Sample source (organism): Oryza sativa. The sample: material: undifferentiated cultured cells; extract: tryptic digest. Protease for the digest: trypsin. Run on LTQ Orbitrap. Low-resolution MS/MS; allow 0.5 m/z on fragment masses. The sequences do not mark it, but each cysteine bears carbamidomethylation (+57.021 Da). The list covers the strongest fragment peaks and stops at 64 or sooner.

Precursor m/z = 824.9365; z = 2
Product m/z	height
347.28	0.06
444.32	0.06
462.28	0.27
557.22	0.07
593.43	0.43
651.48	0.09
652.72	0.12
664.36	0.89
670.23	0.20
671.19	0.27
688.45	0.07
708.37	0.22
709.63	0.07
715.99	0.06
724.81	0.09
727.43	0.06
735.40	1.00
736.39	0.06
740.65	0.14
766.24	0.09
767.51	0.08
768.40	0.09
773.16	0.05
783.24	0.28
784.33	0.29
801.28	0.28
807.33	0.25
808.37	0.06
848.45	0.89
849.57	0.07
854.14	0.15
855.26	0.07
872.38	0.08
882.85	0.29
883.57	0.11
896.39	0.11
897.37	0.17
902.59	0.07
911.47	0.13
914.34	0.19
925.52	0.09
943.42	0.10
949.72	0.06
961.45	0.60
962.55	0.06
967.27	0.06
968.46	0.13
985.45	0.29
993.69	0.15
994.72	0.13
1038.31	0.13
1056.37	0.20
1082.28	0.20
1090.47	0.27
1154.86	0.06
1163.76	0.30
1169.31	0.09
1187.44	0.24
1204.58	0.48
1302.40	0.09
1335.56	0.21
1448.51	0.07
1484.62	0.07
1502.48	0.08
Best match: ISLMNEILAAMDTVK
Posterior probability: 99%
Runners-up: none in contention
Calculated mass: 1647.8576 Da; Precursor error: +0.5 ppm; Explained intensity: 72%; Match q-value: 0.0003
Annotated peaks:
347.28,y3
444.32,y4-H2O
462.28,y4
593.43,y5
664.36,y6
670.23,b6-H2O
671.19,b6-NH3
688.45,b6
715.99,y13-H2O^2+
724.81,y13^2+
735.40,y7
736.39,y7 isotope
768.40,y14^2+
783.24,b7-H2O
784.33,b7-NH3
801.28,b7
848.45,y8
849.57,y8 isotope
896.39,b8-H2O
897.37,b8-NH3
914.34,b8
943.42,y9-H2O
961.45,y9
962.55,y9 isotope
967.27,b9-H2O
968.46,b9-NH3
985.45,b9
1056.37,b10
1090.47,y10
1187.44,b11
1204.58,y11
1302.40,b12
1335.56,y12
1448.51,y13
1484.62,b14-H2O
1502.48,b14